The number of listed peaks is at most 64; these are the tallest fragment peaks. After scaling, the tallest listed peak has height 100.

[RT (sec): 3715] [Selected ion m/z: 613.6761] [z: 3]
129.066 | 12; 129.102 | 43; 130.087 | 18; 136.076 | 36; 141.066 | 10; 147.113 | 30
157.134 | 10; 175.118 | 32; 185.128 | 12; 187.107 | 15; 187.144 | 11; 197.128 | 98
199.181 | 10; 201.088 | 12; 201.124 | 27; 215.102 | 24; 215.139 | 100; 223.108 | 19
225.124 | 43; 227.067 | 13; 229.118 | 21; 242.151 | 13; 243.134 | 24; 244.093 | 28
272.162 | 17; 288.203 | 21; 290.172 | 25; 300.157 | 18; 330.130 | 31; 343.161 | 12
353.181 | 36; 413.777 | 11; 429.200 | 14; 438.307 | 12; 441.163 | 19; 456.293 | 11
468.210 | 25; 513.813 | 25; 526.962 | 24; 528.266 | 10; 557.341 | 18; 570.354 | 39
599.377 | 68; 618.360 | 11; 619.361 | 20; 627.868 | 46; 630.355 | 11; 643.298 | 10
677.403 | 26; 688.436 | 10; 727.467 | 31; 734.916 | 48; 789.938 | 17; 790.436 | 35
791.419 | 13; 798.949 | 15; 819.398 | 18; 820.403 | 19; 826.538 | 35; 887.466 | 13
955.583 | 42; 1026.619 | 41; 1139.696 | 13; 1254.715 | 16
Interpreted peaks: 129.102 y(1)-H2O; 130.087 y(1)-NH3; 147.113 y(1); 157.134 int. LA-CO; 185.128 int. LA; 187.107 int. DV-CO; 201.088 int. AE; 201.124 int. DL-CO; 215.102 int. DV; 215.139 a(2); 225.124 b(2)-H2O; 229.118 int. DL; 242.151 int. LQ; 243.134 b(2); 244.093 int. QD; 272.162 y(2)-H2O; 290.172 y(2); 300.157 int. DLA; 330.130 int. DVD; 343.161 int. QDV; 353.181 b(3)-H2O; 413.777 y(7)^2+; 429.200 int. DLAE; 438.307 int. VKPL; 468.210 b(4)-H2O; 513.813 y(9)^2+; 570.354 y(10)^2+; 599.377 y(5); 619.361 y(11)-NH3^2+; 627.868 y(11)^2+; 677.403 y(12)^2+; 727.467 y(6); 734.916 y(13)^2+; 789.938 y(14)-H2O^2+; 790.436 y(14)-NH3^2+; 798.949 y(14)^2+; 826.538 y(7); 955.583 y(8); 1026.619 y(9); 1139.696 y(10)
Peptide matches:
1. ELQDVDLAEVKPLVE(me)K: 90%
PTMs: methylation on E15
Backbone bonds with an ion: 12 of 15
Protein: Protein NDRG1 (NDRG1, Q3SYX0)
Protein positions: 4-19
Precursor neutral mass: 1838.006 Da
Order taken from the database: E1-L2, P12-V14

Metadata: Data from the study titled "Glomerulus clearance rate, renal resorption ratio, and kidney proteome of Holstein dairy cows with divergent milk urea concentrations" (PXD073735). Biological source: Bos taurus. Conditions of this sample: strain: German Holstein; material: kidney cortex and medulla; medium: total mixed ration, 15% crude protein. Cleavage enzyme: trypsin. Spectra from Q Exactive HF.